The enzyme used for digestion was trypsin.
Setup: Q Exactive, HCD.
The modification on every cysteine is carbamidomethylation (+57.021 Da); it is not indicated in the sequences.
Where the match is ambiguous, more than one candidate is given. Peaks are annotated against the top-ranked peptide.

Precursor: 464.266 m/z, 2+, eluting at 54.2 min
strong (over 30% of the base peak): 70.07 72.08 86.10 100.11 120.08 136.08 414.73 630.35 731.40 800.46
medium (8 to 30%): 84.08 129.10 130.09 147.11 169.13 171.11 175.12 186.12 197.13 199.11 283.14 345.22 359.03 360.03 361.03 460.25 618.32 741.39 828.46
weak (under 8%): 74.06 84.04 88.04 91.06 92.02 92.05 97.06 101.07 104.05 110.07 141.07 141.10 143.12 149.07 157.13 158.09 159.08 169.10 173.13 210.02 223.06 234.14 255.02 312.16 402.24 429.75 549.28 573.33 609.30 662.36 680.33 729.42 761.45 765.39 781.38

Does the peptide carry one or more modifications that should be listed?
No.

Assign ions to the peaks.
immonium P 70.07, immonium V 72.08, immonium T 74.06, immonium L/I 86.10, immonium D 88.04, int(TG-H2O) 141.07, int(GI-CO) 143.12, y1-NH3 158.09, int(TG) 159.08, a2 169.13, int(GI) 171.11, y1 175.12, b2 197.13, int(PT) 199.11, y3 345.22, y8²⁺ 414.73, y4 460.25, y5 573.33, y6 630.35, y7 731.40, y8 828.46

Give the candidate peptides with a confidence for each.
VPTGIDGIR
Conf.: 99%
Alternatives: n/a